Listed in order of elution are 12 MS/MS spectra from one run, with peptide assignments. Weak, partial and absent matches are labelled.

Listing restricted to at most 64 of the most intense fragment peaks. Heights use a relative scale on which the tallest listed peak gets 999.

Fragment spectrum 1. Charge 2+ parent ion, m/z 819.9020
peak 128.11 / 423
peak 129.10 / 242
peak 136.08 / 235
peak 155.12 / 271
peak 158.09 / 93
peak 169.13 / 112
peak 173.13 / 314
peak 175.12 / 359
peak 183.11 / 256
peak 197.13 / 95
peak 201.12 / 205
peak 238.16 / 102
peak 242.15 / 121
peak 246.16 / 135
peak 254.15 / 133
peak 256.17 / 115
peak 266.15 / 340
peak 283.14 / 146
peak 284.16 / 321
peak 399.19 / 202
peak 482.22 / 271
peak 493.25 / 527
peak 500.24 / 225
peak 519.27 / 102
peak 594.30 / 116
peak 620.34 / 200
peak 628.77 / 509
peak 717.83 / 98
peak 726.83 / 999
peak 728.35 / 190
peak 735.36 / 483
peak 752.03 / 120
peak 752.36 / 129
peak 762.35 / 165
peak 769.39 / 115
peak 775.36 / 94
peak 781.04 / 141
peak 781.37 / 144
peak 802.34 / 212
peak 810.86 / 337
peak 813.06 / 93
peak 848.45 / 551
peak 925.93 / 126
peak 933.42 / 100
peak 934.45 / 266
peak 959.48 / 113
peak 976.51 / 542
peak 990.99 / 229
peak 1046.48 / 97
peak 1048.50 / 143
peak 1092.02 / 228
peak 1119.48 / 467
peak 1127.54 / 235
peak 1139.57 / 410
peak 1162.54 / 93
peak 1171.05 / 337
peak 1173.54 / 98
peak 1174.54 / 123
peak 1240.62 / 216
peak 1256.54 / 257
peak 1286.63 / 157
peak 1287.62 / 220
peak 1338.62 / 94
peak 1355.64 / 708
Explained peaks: y1 +R 175.12 | y2 +A 246.16 | y6 620.34 | y7 +D 735.36 | y8 +L 848.45 | y9 +Q 976.51 | y10 +Y 1139.57 | y11 +T 1240.62 | y12 +D 1355.64 | b2 +[+42.0106]-LQ 284.16 | b3 +D 399.19 | b4 +T 500.24 | y1-NH3 158.09 | y9-NH3 959.48 | y12-NH3 1338.62 | b2-H2O 266.15 | b4-H2O 482.22 | a1 128.11 | a2 256.17 | imm. Y 136.08
Candidates, best first:
#1 [+42.0106]-LQDTYQLDTSSVAR, 85%

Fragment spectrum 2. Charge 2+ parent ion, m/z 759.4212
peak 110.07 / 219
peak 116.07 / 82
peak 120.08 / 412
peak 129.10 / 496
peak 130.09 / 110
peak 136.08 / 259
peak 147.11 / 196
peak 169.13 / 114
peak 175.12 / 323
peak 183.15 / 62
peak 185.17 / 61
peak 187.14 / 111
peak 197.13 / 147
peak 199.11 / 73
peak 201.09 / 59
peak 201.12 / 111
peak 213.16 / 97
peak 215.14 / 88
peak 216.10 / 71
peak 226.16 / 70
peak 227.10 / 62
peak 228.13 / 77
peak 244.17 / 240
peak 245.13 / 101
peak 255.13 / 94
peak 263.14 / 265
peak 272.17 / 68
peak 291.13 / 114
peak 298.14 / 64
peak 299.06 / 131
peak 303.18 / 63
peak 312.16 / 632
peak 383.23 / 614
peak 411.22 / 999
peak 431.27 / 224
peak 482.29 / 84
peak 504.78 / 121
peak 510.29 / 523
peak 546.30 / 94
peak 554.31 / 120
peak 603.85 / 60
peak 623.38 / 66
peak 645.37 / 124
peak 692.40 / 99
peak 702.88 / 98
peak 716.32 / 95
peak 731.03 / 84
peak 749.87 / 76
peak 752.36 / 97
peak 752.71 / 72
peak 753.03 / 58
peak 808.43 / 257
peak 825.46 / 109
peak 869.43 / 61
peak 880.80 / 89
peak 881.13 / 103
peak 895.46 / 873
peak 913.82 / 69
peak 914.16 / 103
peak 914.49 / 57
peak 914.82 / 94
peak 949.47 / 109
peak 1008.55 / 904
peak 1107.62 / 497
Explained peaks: y1 +R 175.12 | y2 +Q 303.18 | y3 +K 431.27 | y4 +D 546.30 | y5 +V 645.37 | y6 +Y 808.43 | y7 +S 895.46 | y8 +I 1008.55 | y8^2+ 504.78 | y9 +V 1107.62 | y9^2+ 554.31 | y10^2+ +V 603.85 | b2 +[+26.0157]-LG 197.13 | b3 +D 312.16 | b4 +V 411.22 | b5 +V 510.29 | b6 +I 623.38 | b7-H2O 692.40 | a2 169.13 | a4 383.23 | a5 482.29 | int VI-CO 185.17 | int IS 201.12 | int VI 213.16 | int YV 263.14 | imm. Y 136.08
Candidates, best first:
#1 [+26.0157]-LGDVVISYVDKQR, 75%

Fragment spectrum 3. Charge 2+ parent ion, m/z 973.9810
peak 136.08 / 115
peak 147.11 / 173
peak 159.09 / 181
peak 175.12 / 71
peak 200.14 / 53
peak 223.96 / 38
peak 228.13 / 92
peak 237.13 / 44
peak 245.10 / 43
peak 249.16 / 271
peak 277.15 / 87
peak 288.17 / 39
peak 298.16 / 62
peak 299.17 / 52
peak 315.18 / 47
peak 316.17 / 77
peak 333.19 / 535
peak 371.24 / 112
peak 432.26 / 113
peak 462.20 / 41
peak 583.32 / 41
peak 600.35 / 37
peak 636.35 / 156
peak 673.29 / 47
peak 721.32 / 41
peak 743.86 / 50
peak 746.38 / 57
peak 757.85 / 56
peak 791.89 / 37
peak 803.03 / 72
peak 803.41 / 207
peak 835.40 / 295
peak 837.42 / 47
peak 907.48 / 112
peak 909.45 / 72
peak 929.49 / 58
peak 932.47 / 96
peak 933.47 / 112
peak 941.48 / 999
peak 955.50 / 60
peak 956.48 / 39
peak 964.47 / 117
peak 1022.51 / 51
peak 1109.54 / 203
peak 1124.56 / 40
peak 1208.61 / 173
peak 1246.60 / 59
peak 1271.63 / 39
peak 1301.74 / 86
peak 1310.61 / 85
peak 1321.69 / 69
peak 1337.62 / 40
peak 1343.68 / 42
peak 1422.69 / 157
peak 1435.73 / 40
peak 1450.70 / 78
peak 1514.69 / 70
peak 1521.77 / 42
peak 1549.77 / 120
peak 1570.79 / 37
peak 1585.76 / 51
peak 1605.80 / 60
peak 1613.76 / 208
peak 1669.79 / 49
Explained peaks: y1 +K 147.11 | y2 +W 333.19 | y3 +V 432.26 | y5 +GF 636.35 | y7 +RD 907.48 | y8 +D 1022.51 | y9 +S 1109.54 | y10 +V 1208.61 | y11 +L 1321.69 | y12 +N 1435.73 | y13^2+ +M[+15.9949] 791.89 | y14 +S 1669.79 | y14^2+ 835.40 | b2 +YI 277.15 | b7 837.42 | b11 1310.61 | b13 +GF 1514.69 | b13^2+ 757.85 | b14 +V 1613.76 | y2-H2O 315.18 | y2-NH3 316.17 | y14-CH4SO 1605.80 | y14-CH4SO^2+ 803.41 | b6-NH3 721.32 | b11-CH4SO 1246.60 | b13-CH4SO 1450.70 | b14-CH4SO 1549.77 | a2 249.16 | a14 1585.76 | precursor-CH4SO^2+ 941.48 | precursor-H2O^2+ 964.47 | int NL-CO 200.14 | int NL 228.13 | int ISM[+15.9949]N 462.20 | imm. Y 136.08 | imm. W 159.09
Candidates, best first:
#1 YISM[+15.9949]NLVSDRDGFVWK via the M+1 peak, 99%

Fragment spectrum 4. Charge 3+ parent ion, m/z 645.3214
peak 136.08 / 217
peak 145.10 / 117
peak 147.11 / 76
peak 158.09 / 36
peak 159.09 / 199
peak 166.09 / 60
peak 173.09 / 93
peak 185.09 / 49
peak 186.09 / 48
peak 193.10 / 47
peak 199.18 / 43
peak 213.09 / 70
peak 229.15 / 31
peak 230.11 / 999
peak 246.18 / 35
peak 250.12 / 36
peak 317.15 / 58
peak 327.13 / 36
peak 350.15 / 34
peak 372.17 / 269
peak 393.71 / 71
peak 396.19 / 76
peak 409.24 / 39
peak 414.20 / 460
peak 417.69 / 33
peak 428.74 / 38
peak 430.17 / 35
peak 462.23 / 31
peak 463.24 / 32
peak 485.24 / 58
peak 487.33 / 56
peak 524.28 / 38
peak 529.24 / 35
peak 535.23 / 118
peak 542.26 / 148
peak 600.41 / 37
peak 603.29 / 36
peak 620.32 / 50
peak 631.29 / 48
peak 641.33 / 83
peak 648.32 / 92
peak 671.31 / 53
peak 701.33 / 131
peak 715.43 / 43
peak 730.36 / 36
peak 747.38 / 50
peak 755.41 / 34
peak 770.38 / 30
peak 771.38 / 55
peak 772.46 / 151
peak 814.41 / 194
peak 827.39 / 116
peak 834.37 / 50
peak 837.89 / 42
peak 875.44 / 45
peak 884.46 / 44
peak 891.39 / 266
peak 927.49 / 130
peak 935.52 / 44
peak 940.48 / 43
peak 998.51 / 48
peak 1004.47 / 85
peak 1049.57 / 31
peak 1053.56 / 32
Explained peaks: y1 +K 147.11 | y2 +V 246.18 | y3 +Y 409.24 | y4 +D 524.28 | y5 +M[+15.9949] 671.31 | y6 +Y 834.37 | y6^2+ 417.69 | y7 +G 891.39 | y8 +L 1004.47 | b2 +TA 173.09 | b6 701.33 | b7 +I 814.41 | b8 +L 927.49 | y2-NH3 229.15 | y6-CH4SO 770.38 | y7-CH4SO 827.39 | y8-CH4SO 940.48 | y9-CH4SO 1053.56 | a2 145.10 | int YHE 430.17 | int VYHE 529.24 | imm. Y 136.08 | y6-CH4SO isotope 771.38
Candidates, best first:
#1 TAVYHEILLGYM[+15.9949]DYVK via the M+3 peak, 90%

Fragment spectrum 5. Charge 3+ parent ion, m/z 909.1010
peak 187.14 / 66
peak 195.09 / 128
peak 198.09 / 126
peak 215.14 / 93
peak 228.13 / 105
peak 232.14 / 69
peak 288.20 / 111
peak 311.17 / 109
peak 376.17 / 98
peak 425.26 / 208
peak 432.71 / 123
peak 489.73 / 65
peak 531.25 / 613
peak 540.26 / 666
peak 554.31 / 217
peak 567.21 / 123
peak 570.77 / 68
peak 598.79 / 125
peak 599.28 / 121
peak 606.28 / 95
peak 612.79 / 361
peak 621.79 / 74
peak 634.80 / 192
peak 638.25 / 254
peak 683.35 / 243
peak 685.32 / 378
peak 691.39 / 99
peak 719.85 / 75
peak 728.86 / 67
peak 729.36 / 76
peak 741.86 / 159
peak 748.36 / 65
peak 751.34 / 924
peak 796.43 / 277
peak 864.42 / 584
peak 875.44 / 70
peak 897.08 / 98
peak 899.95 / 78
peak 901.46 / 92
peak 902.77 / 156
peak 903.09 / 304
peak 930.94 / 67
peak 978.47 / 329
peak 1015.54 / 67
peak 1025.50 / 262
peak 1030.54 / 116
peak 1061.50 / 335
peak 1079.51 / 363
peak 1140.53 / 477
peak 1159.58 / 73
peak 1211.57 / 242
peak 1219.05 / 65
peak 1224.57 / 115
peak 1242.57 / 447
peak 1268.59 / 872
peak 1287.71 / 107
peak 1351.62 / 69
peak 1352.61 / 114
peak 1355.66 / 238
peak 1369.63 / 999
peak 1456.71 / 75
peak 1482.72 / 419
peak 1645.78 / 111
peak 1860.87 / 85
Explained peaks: y2 +IR 288.20 | y3 +H 425.26 | y4 +E 554.31 | y5 +E 683.35 | y6 +L 796.43 | y8 +ND 1025.50 | y9 +D 1140.53 | y9^2+ 570.77 | y10 +A 1211.57 | y10^2+ 606.28 | y11 +G 1268.59 | y11^2+ 634.80 | y12 +T 1369.63 | y12^2+ 685.32 | y13 +L 1482.72 | y13^2+ 741.86 | y14 +Y 1645.78 | y16 +NT 1860.87 | y16^2+ 930.94 | b2 +HG 195.09 | b5 +ENE 567.21 | b6 +A 638.25 | b7 +I 751.34 | b7^2+ 376.17 | b8 +I 864.42 | b8^2+ 432.71 | b9 +N 978.47 | b9^2+ 489.73 | b10 +T 1079.51 | b10^2+ 540.26 | b11 +Y 1242.57 | b11^2+ 621.79 | b12 +L 1355.66 | b13 +T 1456.71 | b13^2+ 728.86 | b22^2+ 1219.05 | y12-H2O 1351.62 | y12-NH3 1352.61 | b10-H2O 1061.50 | b10-H2O^2+ 531.25 | b11-H2O 1224.57 | b11-H2O^2+ 612.79 | b13-H2O^2+ 719.85 | b14-H2O^2+ 748.36 | precursor-H2O^3+ 902.77 | precursor-NH3^3+ 903.09 | int LT-CO 187.14 | int LT 215.14 | int IN 228.13 | b13^2+ isotope 729.36
Candidates, best first:
#1 HGENEAIINTYLTGADNDLEEHIR via the M+1 peak, 99%

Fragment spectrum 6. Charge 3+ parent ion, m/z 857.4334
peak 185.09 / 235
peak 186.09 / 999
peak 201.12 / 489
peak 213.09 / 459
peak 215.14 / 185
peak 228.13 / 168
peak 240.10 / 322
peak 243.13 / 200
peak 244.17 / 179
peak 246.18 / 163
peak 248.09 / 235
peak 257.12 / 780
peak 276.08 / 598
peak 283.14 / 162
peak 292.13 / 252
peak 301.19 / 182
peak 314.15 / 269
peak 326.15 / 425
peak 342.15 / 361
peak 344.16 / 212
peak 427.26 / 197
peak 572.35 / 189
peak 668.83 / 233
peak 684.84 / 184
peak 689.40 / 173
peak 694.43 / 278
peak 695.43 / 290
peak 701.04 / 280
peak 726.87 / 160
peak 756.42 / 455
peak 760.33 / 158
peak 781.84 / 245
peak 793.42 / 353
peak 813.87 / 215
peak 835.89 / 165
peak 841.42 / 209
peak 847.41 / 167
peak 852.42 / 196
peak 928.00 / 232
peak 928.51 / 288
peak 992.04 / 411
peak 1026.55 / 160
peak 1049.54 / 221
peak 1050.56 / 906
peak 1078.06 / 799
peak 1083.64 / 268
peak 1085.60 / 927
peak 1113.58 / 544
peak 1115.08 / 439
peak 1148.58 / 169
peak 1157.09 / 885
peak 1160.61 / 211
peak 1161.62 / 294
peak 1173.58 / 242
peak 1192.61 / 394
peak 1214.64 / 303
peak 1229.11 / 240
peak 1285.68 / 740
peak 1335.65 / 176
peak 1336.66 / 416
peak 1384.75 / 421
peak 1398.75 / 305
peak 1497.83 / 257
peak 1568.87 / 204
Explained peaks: y2 +VK 246.18 | y5 +WKE 689.40 | y9 1085.60 | y10 +E 1214.64 | y11 +A 1285.68 | y12 +V 1384.75 | y13 +L 1497.83 | y14 +A 1568.87 | y18^2+ 928.00 | y20^2+ +GA 992.04 | y21^2+ +N[+0.9840] 1049.54 | y22^2+ +G 1078.06 | y23^2+ +A 1113.58 | y24^2+ +S 1157.09 | y25^2+ +A 1192.61 | b2 +NA 186.09 | b3 +A 257.12 | b4 +S 344.16 | y24-NH3^2+ 1148.58 | b3-NH3 240.10 | b4-H2O 326.15 | y18^2+ isotope 928.51
Candidates, best first:
#1 NAASAGN[+0.9840]GAGSAAALVAEPEGIWKEVK via the M+1 peak, 90%

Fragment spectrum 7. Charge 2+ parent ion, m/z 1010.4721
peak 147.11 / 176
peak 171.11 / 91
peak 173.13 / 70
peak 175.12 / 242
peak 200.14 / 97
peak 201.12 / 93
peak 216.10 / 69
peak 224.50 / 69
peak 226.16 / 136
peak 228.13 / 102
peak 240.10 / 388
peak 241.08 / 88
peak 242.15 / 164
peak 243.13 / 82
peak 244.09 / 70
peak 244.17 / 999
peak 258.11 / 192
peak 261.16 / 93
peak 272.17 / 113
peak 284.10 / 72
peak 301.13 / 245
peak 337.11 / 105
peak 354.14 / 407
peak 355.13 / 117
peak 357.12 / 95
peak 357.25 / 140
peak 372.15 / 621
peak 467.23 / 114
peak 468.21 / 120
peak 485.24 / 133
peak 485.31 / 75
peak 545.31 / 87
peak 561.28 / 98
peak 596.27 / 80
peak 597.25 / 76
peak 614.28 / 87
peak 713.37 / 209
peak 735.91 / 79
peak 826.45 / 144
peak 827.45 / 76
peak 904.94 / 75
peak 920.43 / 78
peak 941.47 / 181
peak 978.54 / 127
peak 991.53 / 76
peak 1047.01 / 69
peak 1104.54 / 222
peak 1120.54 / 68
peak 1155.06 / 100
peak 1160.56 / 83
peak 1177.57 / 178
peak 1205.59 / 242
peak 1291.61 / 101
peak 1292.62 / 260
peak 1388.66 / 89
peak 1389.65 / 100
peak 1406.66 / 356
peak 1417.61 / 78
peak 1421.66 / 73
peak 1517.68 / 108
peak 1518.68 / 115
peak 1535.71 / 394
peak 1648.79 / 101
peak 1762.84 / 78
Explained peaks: y1 +K 147.11 | y2 +P 244.17 | y3 +I 357.25 | y4 +Q 485.31 | y5 +C[+125.0477] 713.37 | y6 +L 826.45 | y7 +D 941.47 | y8 +Y 1104.54 | y9 +T 1205.59 | y10 +S 1292.62 | y11 +N 1406.66 | y12 +E 1535.71 | y13 +L 1648.79 | y14 +N 1762.84 | b2 +[+42.0106]-TN 258.11 | b3 +N 372.15 | b4 +L 485.24 | b5 +E 614.28 | y2-H2O 226.16 | y11-H2O 1388.66 | y11-NH3 1389.65 | y12-H2O 1517.68 | y12-NH3 1518.68 | b2-H2O 240.10 | b2-NH3 241.08 | b3-H2O 354.14 | b3-NH3 355.13 | b4-H2O 467.23 | b4-NH3 468.21 | b5-H2O 596.27 | b5-NH3 597.25 | int NL-CO 200.14 | int EN-CO 216.10 | int NL 228.13 | int QI 242.15 | int LE 243.13 | int EN 244.09 | int C[+125.0477]Q 357.12
Candidates, best first:
#1 [+42.0106]-TNNLENSTYDLC[+125.0477]QIPK, 35%

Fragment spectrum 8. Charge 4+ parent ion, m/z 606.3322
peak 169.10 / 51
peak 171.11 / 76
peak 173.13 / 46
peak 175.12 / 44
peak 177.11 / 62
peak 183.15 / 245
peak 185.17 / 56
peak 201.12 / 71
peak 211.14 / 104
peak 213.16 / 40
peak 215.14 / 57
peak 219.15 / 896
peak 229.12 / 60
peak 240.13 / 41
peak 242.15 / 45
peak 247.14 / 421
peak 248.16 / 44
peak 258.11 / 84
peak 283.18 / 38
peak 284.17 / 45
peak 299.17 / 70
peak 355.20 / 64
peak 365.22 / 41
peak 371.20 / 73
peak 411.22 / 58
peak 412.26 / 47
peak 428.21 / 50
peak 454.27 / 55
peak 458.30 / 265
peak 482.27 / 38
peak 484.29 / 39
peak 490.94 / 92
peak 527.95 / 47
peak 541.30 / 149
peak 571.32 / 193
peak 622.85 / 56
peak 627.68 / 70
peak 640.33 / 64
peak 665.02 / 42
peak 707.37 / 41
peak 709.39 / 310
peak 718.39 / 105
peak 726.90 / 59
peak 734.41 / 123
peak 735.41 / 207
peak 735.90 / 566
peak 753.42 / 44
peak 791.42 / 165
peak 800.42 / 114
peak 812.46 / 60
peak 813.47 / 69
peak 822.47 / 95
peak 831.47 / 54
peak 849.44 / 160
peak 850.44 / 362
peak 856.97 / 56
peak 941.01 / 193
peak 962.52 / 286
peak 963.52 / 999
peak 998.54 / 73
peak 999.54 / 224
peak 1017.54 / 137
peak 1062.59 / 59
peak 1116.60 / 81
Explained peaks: y2 +HK 284.17 | y3 +S 371.20 | y4 +L 484.29 | y5 +S 571.32 | y6 +F 718.39 | y6^3+ 240.13 | y7 +L 831.47 | y9 +GE 1017.54 | y10 +V 1116.60 | y11^2+ +K 622.85 | y13^2+ +PE 735.90 | y13^3+ 490.94 | y14^2+ +E 800.42 | y15^2+ +I 856.97 | y17^2+ +PA 941.01 | y17^3+ 627.68 | b2 +IG 171.11 | b4 +LQ 412.26 | b5 +E 541.30 | b7 +PA 709.39 | b8 +I 822.47 | y7-H2O 813.47 | y13-H2O^2+ 726.90 | y14-H2O^2+ 791.42 | int GLQ 299.17 | int PEK 355.20 | int EPAI 411.22 | int GLQE 428.21 | int PEKV 454.27 | int PEKVGE 640.33
Candidates, best first:
#1 IGLQEPAIEPEKVGELFSLSHK via the M+1 peak, 99%

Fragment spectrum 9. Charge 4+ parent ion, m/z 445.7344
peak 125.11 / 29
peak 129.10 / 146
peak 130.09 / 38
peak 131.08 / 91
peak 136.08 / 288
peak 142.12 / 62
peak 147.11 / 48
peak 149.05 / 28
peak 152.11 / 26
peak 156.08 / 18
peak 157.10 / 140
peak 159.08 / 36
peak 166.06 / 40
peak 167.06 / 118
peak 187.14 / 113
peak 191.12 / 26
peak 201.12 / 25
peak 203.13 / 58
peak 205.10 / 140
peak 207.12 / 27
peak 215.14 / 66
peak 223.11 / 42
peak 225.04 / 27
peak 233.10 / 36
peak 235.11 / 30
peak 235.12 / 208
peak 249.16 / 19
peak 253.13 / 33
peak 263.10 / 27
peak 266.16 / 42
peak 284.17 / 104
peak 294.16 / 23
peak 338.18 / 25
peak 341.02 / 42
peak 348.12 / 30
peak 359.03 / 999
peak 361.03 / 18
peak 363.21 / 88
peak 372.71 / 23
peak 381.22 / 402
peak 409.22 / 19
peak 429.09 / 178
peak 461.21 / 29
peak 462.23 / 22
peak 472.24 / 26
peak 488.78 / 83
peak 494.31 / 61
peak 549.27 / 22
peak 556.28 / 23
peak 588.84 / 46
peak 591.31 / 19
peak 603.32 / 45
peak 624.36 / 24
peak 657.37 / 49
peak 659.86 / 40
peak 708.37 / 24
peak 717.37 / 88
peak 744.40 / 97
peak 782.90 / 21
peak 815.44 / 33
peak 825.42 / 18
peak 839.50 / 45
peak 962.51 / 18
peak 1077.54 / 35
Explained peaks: y1 +K 147.11 | y2 +H 284.17 | y3 +P 381.22 | y3^2+ 191.12 | y4 +L 494.31 | y5 +Y 657.37 | y6 +S 744.40 | y6^2+ 372.71 | y7 +A 815.44 | y8 +F 962.51 | y9 +D 1077.54 | y10^2+ +K 603.32 | y11^2+ +L 659.86 | y12^2+ +D 717.37 | y13^2+ +M 782.90 | b2 +LT 215.14 | b4 +MD 461.21 | y1-H2O 129.10 | y1-NH3 130.09 | y2-H2O 266.16 | y3-H2O 363.21 | y12-H2O^2+ 708.37 | b5-H2O 556.28 | a2 187.14 | int TMD 348.12 | int KDFA 462.23 | int DLKD 472.24 | imm. Y 136.08
Candidates, best first:
#1 LTMDLKDFASYLPHK via the M+1 peak, 99%

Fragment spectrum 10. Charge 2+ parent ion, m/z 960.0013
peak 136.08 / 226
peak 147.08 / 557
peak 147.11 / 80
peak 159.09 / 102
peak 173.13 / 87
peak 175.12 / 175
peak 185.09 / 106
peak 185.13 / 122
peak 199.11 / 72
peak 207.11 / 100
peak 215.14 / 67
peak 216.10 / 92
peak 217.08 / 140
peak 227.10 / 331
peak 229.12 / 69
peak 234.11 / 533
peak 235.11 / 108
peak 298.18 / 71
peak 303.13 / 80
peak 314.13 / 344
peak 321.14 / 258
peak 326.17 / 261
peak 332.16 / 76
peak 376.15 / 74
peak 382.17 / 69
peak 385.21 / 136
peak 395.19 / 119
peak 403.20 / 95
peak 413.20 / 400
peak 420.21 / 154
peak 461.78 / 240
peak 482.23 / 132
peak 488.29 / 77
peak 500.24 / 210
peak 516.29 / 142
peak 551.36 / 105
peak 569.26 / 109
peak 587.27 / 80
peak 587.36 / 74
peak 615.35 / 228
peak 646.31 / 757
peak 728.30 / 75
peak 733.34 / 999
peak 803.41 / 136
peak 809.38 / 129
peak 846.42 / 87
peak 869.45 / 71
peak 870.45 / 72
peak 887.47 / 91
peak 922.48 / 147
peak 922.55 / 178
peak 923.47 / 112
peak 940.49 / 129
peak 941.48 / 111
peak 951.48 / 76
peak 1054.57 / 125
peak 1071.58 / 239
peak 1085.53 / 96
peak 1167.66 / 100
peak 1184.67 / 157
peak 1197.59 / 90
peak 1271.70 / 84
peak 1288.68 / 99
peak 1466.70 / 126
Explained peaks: y1 +Q 147.08 | y2 +S 234.11 | y3 +S 321.14 | y4 +V 420.21 | y6 +PE 646.31 | y7 +S 733.34 | y8 +I 846.42 | b2 +AL 185.13 | b4 +AM[+15.9949] 403.20 | b5 +L 516.29 | b6 +V 615.35 | b9 +NGT 887.47 | b11 +AL 1071.58 | b12 +I 1184.67 | b13 +S 1271.70 | y2-H2O 216.10 | y2-NH3 217.08 | y3-H2O 303.13 | b6-CH4SO 551.36 | b9-H2O 869.45 | b9-NH3 870.45 | b10-H2O 940.49 | b10-NH3 941.48 | b11-NH3 1054.57 | b12-NH3 1167.66 | a5 488.29 | a6 587.36 | int SP 185.09 | int PE-CO 199.11 | int PE 227.10 | int EV 229.12 | int ISP 298.18 | int SPE 314.13 | int PEV 326.17 | int LAM[+15.9949] 332.16 | int SPEV 413.20 | int PEVSS 500.24
Candidates, best first:
#1 ALAM[+15.9949]LVNGTALISPEVSSQ via the M+2 peak, 90%

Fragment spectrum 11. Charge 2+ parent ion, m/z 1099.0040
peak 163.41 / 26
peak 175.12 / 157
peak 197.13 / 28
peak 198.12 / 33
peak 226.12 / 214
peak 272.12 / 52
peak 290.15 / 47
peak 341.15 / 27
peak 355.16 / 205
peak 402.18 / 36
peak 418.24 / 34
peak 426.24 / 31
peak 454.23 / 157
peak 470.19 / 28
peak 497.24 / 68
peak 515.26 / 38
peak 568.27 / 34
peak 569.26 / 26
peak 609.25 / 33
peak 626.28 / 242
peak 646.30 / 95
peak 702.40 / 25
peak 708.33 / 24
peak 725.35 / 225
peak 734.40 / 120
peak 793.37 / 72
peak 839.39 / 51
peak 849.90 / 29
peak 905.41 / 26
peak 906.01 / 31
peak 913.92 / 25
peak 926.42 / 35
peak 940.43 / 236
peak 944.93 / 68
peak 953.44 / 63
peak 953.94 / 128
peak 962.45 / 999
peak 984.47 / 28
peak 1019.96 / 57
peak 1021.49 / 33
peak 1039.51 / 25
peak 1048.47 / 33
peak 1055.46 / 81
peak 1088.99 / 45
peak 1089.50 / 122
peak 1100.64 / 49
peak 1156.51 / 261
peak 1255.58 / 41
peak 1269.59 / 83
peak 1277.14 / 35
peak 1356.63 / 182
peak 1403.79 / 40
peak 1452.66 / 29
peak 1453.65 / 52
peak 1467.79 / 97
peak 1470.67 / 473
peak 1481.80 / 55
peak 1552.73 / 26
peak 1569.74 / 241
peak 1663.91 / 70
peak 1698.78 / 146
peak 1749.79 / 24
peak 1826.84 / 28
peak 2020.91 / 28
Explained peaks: y1 +R 175.12 | y2 +D 290.15 | y3 +K 418.24 | y4 +C[+125.0477] 646.30 | y5 +F 793.37 | y6 +F 940.43 | y7 +D 1055.46 | y8 +T 1156.51 | y9 +I 1269.59 | y10 +S 1356.63 | y11 +N 1470.67 | y12 +V 1569.74 | y13 +E 1698.78 | y13^2+ 849.90 | y14 +Q 1826.84 | y14^2+ 913.92 | y15^2+ +P 962.45 | y16^2+ +D 1019.96 | y17^2+ +G 1048.47 | b3 +VGD 272.12 | b5 +PQ 497.24 | b6 +E 626.28 | b7 +V 725.35 | b8 +N 839.39 | b9 +S 926.42 | b10 +I 1039.51 | b12 +TD 1255.58 | b16^2+ 953.44 | b17 +D 2020.91 | y11-H2O 1452.66 | y11-NH3 1453.65 | y14-NH3^2+ 905.41 | y15-NH3^2+ 953.94 | b6-NH3 609.25 | b7-NH3 708.33 | b10-H2O 1021.49 | b16-NH3^2+ 944.93 | precursor-NH3^2+ 1089.50 | int PQ-CO 198.12 | int PQ 226.12 | int DPQ 341.15 | int PQE 355.16 | int PQEV 454.23 | int DPQE 470.19 | int PQEVN 568.27
Candidates, best first:
#1 VGDPQEVNSITDFFC[+125.0477]KDR via the M+2 peak, 90%

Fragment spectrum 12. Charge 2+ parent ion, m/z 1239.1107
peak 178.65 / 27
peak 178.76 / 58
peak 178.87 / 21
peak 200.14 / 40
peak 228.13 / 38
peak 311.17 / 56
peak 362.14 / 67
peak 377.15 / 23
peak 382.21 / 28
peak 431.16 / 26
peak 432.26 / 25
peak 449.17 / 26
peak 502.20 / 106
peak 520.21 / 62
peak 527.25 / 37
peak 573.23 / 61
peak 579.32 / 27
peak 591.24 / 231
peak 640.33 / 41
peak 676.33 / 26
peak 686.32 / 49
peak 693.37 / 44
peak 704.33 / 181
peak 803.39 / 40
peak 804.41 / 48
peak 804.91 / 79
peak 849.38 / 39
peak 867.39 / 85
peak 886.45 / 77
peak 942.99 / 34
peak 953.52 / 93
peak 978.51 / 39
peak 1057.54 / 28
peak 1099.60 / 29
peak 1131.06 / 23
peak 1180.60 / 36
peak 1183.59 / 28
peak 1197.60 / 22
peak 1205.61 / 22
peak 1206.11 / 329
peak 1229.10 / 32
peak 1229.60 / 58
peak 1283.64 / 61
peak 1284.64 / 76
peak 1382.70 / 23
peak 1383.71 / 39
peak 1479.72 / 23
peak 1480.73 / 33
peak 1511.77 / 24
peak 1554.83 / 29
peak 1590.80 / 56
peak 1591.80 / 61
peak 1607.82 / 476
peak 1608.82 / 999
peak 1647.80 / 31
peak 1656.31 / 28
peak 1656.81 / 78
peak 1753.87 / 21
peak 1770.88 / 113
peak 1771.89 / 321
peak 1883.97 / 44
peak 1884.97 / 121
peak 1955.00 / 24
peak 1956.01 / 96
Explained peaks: y3 +REK 432.26 | y4 +F 579.32 | y5 +N 693.37 | y7 +FL 953.52 | y10 +TND 1283.64 | y11 +V 1382.70 | y13 +PQ 1607.82 | y13^2+ 804.41 | y14 +Y 1770.88 | y15 +L 1883.97 | y16 +A 1955.00 | b3 +DVM[+15.9949] 362.14 | b4 +S 449.17 | b5 +A 520.21 | b6 +A 591.24 | b7 +L 704.33 | b8 +Y 867.39 | y13-NH3 1590.80 | y14-NH3 1753.87 | b4-H2O 431.16 | b5-H2O 502.20 | b6-CH4SO 527.25 | b6-H2O 573.23 | b7-CH4SO 640.33 | b7-H2O 686.32 | b8-CH4SO 803.39 | b8-H2O 849.38 | a7 676.33 | precursor-CH4SO^2+ 1205.61 | int M[+15.9949]SAA 377.15 | y13^2+ isotope 804.91 | precursor-CH4SO^2+ isotope 1206.11 | y10 isotope 1284.64 | y11 isotope 1383.71 | y13-NH3 isotope 1591.80 | y13 isotope 1608.82 | y14 isotope 1771.89 | y15 isotope 1884.97 | y16 isotope 1956.01
Candidates, best first:
#1 DVM[+15.9949]SAALYPQVTNDFLNFREK via the M+3 peak, 45%
#2 DVM[+15.9949]SAALYPQ[+0.9840]VTNDFLNFREK via the M+2 peak, 35%
#3 DVM[+15.9949]SAALYPQVTN[+0.9840]DFLNFREK via the M+2 peak, 20%
Either deamidation, or the instrument picked a heavier isotope.

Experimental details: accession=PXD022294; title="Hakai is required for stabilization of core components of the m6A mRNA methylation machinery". The specimen is from Drosophila melanogaster. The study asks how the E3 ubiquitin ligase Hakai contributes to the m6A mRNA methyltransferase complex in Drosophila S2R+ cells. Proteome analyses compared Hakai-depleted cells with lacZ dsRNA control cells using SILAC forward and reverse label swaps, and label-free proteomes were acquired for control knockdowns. Sample details: strain: S2R+; material: cells; genotype: control knockdown (lacZ dsRNA). The protein sample was treated with trypsin for digestion. Peptides were fragmented with HCD and the spectra were recorded on Q Exactive Plus.